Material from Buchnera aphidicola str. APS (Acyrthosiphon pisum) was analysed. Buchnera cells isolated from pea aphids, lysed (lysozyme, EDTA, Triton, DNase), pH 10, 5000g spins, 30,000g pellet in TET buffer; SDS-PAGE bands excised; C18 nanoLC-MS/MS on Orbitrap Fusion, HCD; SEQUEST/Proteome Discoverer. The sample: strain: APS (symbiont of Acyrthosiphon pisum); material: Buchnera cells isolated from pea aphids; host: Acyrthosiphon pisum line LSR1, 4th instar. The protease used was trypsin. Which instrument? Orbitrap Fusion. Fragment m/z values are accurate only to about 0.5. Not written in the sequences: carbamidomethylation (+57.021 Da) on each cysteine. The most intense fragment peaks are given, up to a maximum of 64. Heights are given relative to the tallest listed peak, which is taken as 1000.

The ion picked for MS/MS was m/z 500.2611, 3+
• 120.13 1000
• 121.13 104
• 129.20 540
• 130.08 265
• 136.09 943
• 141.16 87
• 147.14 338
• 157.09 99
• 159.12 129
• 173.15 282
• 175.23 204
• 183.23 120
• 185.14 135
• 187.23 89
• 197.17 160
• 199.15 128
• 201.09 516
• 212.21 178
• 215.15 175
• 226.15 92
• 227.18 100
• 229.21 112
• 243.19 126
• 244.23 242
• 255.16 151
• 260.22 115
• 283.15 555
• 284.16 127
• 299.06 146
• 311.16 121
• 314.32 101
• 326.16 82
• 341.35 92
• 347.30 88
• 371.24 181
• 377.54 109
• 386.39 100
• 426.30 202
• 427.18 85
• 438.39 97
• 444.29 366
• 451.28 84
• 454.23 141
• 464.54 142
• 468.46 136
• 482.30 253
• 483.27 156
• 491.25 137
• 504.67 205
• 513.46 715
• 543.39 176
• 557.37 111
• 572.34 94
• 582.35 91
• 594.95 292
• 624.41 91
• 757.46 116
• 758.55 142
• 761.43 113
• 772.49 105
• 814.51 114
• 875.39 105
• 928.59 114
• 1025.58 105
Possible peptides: {"FYYPNNQKPSLK": "almost certain"}
Matched intensity: 47%; Cleavages seen: 9 of 11; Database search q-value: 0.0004; Residues whose order the peaks leave open: F1-Y2, N6-Q7
Annotated peaks:
m/z 120.13: immonium F
m/z 129.20: y1-H2O
m/z 136.09: immonium Y
m/z 147.14: y1
m/z 243.19: y2-NH3
m/z 260.22: y2
m/z 283.15: a2
m/z 311.16: b2
m/z 347.30: y3
m/z 426.30: y4-H2O
m/z 444.29: y4
m/z 464.54: b7(2+) or y8(2+)
m/z 513.46: y9(2+)
m/z 572.34: y5
m/z 594.95: y10(2+)
m/z 814.51: y7
m/z 928.59: y8
m/z 1025.58: y9